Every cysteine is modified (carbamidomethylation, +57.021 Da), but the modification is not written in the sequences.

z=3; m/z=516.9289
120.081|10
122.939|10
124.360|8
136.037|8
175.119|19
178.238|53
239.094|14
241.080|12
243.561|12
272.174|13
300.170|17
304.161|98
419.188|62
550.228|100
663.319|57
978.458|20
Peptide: ASLWLSDLLMDER [near certain, 99%]
PTMs: none
Elemental formula: C68H109N17O22S
Share of listed intensity explained: 75%
Bonds covered: 6 of 12
Measured neutral mass: 1547.765 Da
Order not shown by the fragments: A1-L5, S6-L8
Assignments: 550.23 y4; 304.16 y2; 419.19 y3; 663.32 y5; 978.46 y8; 175.12 y1; 300.17 int LW; 272.17 int LW-CO

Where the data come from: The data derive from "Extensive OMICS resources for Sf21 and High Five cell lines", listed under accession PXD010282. The study covers Spodoptera frugiperda and Trichoplusia ni. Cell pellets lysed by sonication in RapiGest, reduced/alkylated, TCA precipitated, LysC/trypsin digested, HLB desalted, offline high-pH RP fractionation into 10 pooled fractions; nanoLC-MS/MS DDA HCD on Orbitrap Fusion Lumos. Sample conditions: strain: High Five; material: cells; extract: tryptic peptides, high pH reversed-phase prefractionated; method: MaxQuant Andromeda peak list, HCD FTMS. The proteins were cleaved with trypsin. Processing: isotope clusters collapsed and converted to charge 1; other peaks left as measured.